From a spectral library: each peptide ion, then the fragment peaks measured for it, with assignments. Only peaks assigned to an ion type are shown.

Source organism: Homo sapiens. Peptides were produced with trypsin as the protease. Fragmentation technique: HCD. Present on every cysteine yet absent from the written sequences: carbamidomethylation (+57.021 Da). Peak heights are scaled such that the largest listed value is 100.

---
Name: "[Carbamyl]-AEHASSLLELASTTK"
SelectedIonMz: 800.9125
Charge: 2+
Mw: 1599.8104
mzs: [129.102,130.086,147.113,181.108,209.103,230.150,243.133,248.161,249.098,267.109,320.136,338.146,349.208,353.157,359.193,381.151,436.240,452.189,507.277,539.220,608.242,620.361,626.256,679.369,721.326,739.336,749.404,852.422,862.484,975.572,981.465,1062.605,1131.636,1149.636,1220.675]
intensities: [28.84,14.19,20.64,15.40,39.26,11.16,9.28,43.84,10.19,31.90,13.22,57.91,24.83,30.27,16.32,100.00,66.01,48.84,43.88,21.09,20.83,40.04,11.19,39.50,19.17,16.98,22.62,22.44,17.91,18.85,44.46,25.33,9.80,71.51,43.14]
ion: ["y1-H2O+","y1-NH3+","y1+","internal-HA-CO","internal-HA","y2-H2O+","internal-LE","y2+","internal-EH-H2O","internal-EH","internal-EHA-H2O","internal-EHA","y3+","a3+","internal-ASSL","b3+","y4+","b4+","y5+","b5+","b6-H2O+","y6+","b6+","y13++","b7-H2O+","b7+","y7+","b8+","y8+","y9+","b9+","y10+","y11-H2O+","y11+","y12+"]
Est. probability: 99%